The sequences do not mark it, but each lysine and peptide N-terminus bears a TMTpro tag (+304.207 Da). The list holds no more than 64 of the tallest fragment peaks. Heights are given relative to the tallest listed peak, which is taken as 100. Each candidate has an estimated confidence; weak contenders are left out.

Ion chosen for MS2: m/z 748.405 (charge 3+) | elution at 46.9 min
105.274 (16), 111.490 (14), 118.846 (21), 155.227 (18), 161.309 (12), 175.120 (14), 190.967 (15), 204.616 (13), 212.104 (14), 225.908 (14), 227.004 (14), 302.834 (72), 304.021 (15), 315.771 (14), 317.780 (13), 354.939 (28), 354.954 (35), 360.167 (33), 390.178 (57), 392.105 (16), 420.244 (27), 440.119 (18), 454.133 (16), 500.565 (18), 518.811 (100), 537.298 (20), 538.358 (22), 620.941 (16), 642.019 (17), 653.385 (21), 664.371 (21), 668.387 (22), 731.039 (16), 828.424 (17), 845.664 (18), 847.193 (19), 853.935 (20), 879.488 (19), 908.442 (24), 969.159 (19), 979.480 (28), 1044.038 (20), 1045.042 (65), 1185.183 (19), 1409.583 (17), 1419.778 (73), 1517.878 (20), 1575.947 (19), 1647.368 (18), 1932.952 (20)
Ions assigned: 538.358 -> y2 +SK; 653.385 -> y3 +D; 518.811 -> y6²⁺ +NRL; 668.387 -> y9²⁺ +AID; 420.244 -> b1 +D; 664.371 -> b3 +IM; 908.442 -> b5 +ED; 979.480 -> b6 +A
Putative peptide: DIMEDAIDNRLDSK (0.99)
PTMs: only the fixed ones; Formula: C82[13C]14H161N21[15N]4O33S; Cleavages seen: 7 of 13; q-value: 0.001; Protein: Syntaxin-binding protein 3 (Stxbp3, Q60770)

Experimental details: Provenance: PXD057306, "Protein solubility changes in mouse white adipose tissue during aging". Taxon: Mus musculus. Digested with trypsin. Data were collected with HCD fragmentation on Q Exactive HF.